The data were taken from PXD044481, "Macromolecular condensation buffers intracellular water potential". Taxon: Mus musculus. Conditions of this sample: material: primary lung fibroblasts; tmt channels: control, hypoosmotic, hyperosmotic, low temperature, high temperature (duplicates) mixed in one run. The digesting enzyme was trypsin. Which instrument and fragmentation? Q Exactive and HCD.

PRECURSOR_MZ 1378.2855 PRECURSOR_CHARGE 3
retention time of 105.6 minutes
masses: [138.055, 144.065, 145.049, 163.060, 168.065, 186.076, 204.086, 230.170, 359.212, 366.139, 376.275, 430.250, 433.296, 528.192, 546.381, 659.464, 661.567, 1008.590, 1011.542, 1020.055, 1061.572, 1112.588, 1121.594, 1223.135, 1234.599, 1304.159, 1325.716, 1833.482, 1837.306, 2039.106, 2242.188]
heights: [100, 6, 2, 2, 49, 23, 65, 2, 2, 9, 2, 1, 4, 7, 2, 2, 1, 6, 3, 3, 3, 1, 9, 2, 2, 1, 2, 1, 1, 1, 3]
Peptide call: (+229.16)-EAGNITTDGYEILGK(+229.16) plus an N-glycan near 2093 Da; its composition is open, taking the precursor as the M+1 isotope peak, 90%
Neutral mass: 4131.835 Da
Peak labels: 138.055 = ox HexNAc fragment, 144.065 = ox HexNAc fragment, 168.065 = ox HexNAc-2H2O, 186.076 = ox HexNAc-H2O, 204.086 = ox HexNAc, 230.170 = whole tag, 359.212 = b1, 366.139 = ox HexHexNAc, 376.275 = y1, 430.250 = b2, 433.296 = y2, 528.192 = ox Hex2HexNAc, 546.381 = y3, 659.464 = y4, 1008.590 = y7, 1020.055 = Y0++, 1121.594 = Y1++, 1223.135 = Y2++, 1304.159 = Y3++, 1325.716 = y10, 2039.106 = Y0, 2242.188 = Y1